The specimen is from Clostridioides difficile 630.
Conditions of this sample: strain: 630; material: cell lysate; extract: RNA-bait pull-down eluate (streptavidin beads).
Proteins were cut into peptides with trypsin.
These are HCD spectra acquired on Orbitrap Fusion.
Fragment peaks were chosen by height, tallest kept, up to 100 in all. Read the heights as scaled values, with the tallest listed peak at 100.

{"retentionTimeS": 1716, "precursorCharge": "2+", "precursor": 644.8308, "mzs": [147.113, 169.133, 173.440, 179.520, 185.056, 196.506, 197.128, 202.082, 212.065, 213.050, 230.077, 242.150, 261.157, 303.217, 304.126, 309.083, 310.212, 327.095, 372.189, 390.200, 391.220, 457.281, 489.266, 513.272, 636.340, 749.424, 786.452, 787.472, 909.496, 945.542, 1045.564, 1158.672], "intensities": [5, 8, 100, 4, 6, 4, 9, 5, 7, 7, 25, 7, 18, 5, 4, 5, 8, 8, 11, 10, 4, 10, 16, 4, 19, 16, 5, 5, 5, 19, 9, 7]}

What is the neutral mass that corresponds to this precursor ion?
The expression (m/z − 1.00728) × 2 evaluates to 1287.647 Da.

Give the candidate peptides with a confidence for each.
DNNPVIFVENK
Chance of being right: 99%

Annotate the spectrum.
230.08	b(2)
636.34	y(5)
945.54	y(8)
261.16	y(2)
749.42	y(6)
489.27	y(4)
372.19	y(3)-H2O
457.28	int PVIF
390.20	y(3)
197.13	int PV
310.21	int PVI
169.13	int PV-CO
327.10	b(3)-NH3
212.07	b(2)-H2O
213.05	b(2)-NH3
147.11	y(1)
202.08	a(2)